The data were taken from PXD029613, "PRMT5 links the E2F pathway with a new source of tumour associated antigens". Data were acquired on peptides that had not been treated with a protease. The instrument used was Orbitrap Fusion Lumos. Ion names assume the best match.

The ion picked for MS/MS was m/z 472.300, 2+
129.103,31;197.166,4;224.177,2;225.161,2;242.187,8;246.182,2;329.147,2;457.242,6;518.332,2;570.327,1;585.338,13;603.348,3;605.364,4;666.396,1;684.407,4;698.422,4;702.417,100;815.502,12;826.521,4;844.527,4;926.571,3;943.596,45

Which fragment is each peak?
246.182 is y(2) +KV, 518.332 is y(5) +GSK, 605.364 is y(6) +S, 702.417 is y(7) +P, 815.502 is y(8) +L, 242.187 is b(2) +KL, 570.327 is b(6), 698.422 is b(7) +K, 826.521 is b(8) +K, 684.407 is y(7)-H2O, 224.177 is b(2)-H2O, 225.161 is b(2)-NH3, 943.596 is prec, 329.147 is PSGS internal, 457.242 is PSGSK internal, 585.338 is PSGSKK internal

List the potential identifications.
#1 KLPSGSKKV, very high, 99%

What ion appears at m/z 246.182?
Peak m/z 246.182 -> y(2): the last 2 residues (KV), charge 1+.

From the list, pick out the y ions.
y2, y5, y6, y7 and y8.

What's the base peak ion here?
m/z 702.417 represents y(7), namely the last 7 residues (PSGSKKV), charge 1+.

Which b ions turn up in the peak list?
b2, b6, b7 and b8.